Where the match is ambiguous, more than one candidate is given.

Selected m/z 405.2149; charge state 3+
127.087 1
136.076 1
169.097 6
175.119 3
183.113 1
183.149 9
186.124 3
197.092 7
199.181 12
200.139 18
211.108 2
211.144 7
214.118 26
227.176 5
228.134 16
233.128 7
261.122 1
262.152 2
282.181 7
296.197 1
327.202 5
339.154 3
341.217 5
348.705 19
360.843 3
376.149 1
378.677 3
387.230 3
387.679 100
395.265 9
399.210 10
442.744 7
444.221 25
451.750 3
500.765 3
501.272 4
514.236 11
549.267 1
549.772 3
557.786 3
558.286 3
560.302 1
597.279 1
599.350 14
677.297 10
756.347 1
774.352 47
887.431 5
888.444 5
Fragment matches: 175.119 is y1, 262.152 is y2, 399.210 is y3, 514.236 is y4, 677.297 is y5, 339.154 is y5^2, 774.352 is y6, 387.679 is y6^2, 887.431 is y7, 444.221 is y7^2, 500.765 is y8^2, 557.786 is y9^2, 214.118 is b2, 327.202 is b3, 756.347 is y6-18, 378.677 is y6-18^2, 549.267 is y9-17^2, 197.092 is b2-17, 186.124 is a2, 183.149 is internal LP-28, 199.181 is internal IL-28, 200.139 is internal NI-28, 211.144 is internal LP, 227.176 is internal IL, 228.134 is internal NI, 233.128 is internal PY-28, 261.122 is internal PY, 341.217 is internal NIL, 376.149 is internal PYD, 136.076 is immonium Y, 558.286 is y9^2 13C
Candidate: VNILPYDHSR
Confidence: near certain
PTMs: none
Calculated mass: 1212.6251 Da
Protein: Receptor-type tyrosine-protein phosphatase alpha (PTPRA, P18433)
Taxon: Homo sapiens

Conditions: The sample was sourced from Homo sapiens. The spectra were recorded with HCD fragmentation.